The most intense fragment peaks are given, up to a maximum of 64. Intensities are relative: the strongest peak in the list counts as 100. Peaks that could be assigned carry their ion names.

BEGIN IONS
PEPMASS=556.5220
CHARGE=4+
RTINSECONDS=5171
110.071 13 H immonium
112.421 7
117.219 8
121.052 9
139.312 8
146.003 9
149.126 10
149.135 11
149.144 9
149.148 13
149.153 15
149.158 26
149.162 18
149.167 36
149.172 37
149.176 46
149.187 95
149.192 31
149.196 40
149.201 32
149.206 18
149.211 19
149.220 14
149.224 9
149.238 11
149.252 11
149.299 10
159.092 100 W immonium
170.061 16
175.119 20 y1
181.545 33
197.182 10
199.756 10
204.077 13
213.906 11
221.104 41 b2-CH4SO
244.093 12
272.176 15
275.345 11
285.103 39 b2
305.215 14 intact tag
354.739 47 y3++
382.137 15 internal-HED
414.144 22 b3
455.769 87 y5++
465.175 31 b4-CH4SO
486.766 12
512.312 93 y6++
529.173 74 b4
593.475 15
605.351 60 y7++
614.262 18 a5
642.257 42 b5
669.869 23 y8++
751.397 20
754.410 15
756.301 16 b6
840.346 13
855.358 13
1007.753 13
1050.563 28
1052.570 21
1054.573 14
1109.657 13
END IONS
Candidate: M[Oxidation]HEDINEEWISDK[TMTpro]TR
P(correct): 0.98
Not ruled out: n/a
Chemical formula: C88[13C]7H148N24[15N]2O33S
Monoisotopic mass: 2222.0598 Da
Precursor mass error: -0.4 ppm
From protein: NADH-ubiquinone oxidoreductase 75 kDa subunit, mitochondrial (Ndufs1, Q91VD9)
Position in protein: 277-291
Species: Mus musculus

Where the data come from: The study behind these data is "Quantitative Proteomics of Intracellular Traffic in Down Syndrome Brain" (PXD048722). Sample: Mus musculus. The study asks whether chronic fluoxetine treatment in young adulthood changes the synaptic proteome of the cerebral cortex in the Ts65Dn Down syndrome mouse model compared with euploid littermates. Male trisomic and euploid mice received fluoxetine or water from 28 to 88 days of age (4 per group), and synaptic fractions were compared by multiplexed quantitative proteomics. Sample details: strain: Ts65Dn x B6C3F1 offspring; material: cerebral cortex synaptic fraction; extract: Triton-insoluble synaptic fraction. Protease: trypsin. Source instrument: Orbitrap Fusion.